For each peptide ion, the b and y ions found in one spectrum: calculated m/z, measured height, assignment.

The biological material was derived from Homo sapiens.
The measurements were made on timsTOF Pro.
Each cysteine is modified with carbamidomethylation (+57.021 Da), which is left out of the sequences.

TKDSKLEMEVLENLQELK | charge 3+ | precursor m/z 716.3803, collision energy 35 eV
401.719; 100 "b7++"
493.779; 90 "y8++"
759.379; 75 "b13++"
543.314; 70 "y9++"
432.209; 69 "b4"
531.760; 58 "b9++"
879.951; 55 "b15++"
637.837; 54 "b11++"
560.304; 48 "b5"
986.552; 48 "y8"
873.468; 45 "y7"
630.382; 41 "y5"
702.358; 38 "b12++"
1161.582; 38 "b10"
581.295; 38 "b10++"
1085.620; 38 "y9"
933.471; 37 "b8"
744.425; 35 "y6"
1062.514; 35 "b9"
345.177; 35 "b3"
1345.703; 35 "y11"
1214.663; 33 "y10"
802.430; 32 "b7"
673.388; 30 "b6"
858.466; 30 "y14++"
959.496; 30 "y16++"
467.239; 12 "b8++"
517.298; 7 "y4"

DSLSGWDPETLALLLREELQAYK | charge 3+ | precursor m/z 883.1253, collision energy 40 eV
830.985; 100 "y14++"
1223.155; 94 "y21++"
1094.586; 89 "y18++"
403.182; 70 "b4"
761.310; 68 "b7"
944.033; 67 "y16++"
1001.546; 64 "y17++"
1169.600; 52 "b21++"
1123.097; 26 "y19++"
1166.613; 20 "y20++"
316.150; 9 "b3"

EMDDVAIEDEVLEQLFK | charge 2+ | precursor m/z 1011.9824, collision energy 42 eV
590.213; 100 "b5"
774.334; 84 "b7"
491.144; 73 "b4"
661.250; 67 "b6"
1005.562; 67 "y8"
1249.631; 56 "y10"
376.117; 56 "b3"
1433.752; 53 "y12"
876.519; 45 "y7"
1362.715; 44 "y11"
1359.598; 43 "b12"
535.324; 41 "y4"
777.451; 37 "y6"
903.376; 35 "b8"
407.265; 24 "y3"
1246.514; 23 "b11"
664.366; 20 "y5"
1147.446; 19 "b10"
1120.589; 7 "y9"

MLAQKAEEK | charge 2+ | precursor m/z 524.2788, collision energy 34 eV
245.132; 100 "b2"
803.426; 82 "y7"
732.389; 52 "y6"
316.169; 34 "b3"
772.402; 34 "b7"
916.510; 34 "y8"
643.360; 4 "b6"

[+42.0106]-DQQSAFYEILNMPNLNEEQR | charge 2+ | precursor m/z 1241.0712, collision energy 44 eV
999.485; 100 "y8"
572.231; 70 "b5"
675.306; 59 "y5"
1351.616; 53 "b11"
788.390; 47 "y6"
1124.490; 44 "b9"
1244.569; 30 "y10"
1011.405; 22 "b8"
1482.657; 22 "b12"
1130.526; 8 "y9"
1237.573; 7 "b10"

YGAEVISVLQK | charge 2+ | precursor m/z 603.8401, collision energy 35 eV
487.324; 100 "y4"
819.425; 54 "b8"
574.356; 52 "y5"
720.356; 43 "b7"
915.551; 41 "y8"
388.255; 39 "y3"
520.240; 38 "b5"
421.172; 37 "b4"
986.588; 36 "y9"
687.440; 30 "y6"
786.508; 29 "y7"
1043.609; 5 "y10"

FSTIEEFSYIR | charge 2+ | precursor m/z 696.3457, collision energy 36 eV
1056.536; 100 "y8"
814.409; 87 "y6"
1157.584; 87 "y9"
1244.616; 69 "y10"
685.367; 61 "y5"
707.325; 59 "b6"
538.298; 55 "y4"
943.452; 45 "y7"

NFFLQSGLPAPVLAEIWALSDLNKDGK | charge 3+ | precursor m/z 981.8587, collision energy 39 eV
409.187; 100 "b3"
1019.054; 81 "y19++"
907.467; 51 "b8"
1211.652; 48 "y23++"
1147.623; 46 "y22++"
522.271; 45 "b4"
1104.107; 43 "y21++"
1268.194; 38 "y24++"
794.383; 23 "b7"
1559.806; 7 "y14"

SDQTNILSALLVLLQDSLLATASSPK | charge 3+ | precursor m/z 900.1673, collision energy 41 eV
1089.579; 100 "y11"
974.552; 72 "y10"
661.352; 67 "y7"
930.453; 50 "b9"
1330.721; 48 "y13"
1255.689; 29 "b12"